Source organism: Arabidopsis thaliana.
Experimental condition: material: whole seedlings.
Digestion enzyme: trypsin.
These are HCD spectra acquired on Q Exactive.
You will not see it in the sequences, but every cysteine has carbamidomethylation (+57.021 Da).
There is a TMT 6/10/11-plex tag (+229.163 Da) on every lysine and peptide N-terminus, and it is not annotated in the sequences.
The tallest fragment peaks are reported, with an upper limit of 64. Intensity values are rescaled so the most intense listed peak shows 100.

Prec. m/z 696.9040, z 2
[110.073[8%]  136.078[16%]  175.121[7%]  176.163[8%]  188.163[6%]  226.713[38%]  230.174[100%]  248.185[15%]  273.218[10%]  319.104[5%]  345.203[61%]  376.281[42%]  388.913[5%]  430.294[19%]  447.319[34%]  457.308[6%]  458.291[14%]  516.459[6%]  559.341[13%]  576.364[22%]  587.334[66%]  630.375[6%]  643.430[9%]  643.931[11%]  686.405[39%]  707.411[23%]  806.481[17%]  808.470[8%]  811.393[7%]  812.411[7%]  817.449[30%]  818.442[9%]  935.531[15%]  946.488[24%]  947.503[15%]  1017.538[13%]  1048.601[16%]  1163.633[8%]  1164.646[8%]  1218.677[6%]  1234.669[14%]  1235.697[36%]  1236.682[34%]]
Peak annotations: 376.281 (y1 +K) | 447.319 (y2 +A) | 576.364 (y3 +E) | 707.411 (y4 +M) | 806.481 (y5 +V) | 935.531 (y6 +E) | 1048.601 (y7 +I) | 345.203 (b1 +D) | 458.291 (b2 +I) | 587.334 (b3 +E) | 686.405 (b4 +V) | 817.449 (b5 +M) | 946.488 (b6 +E) | 1017.538 (b7 +A) | 430.294 (a2) | 559.341 (a3) | 230.174 (cleaved tag) | 818.442 (b5 M+1) | 947.503 (b6 M+1)
Peptide matches:
1) DIEVMEAK, 99%
Calculated mass: 1391.7736 Da; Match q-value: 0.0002; Residues whose order the peaks leave open: none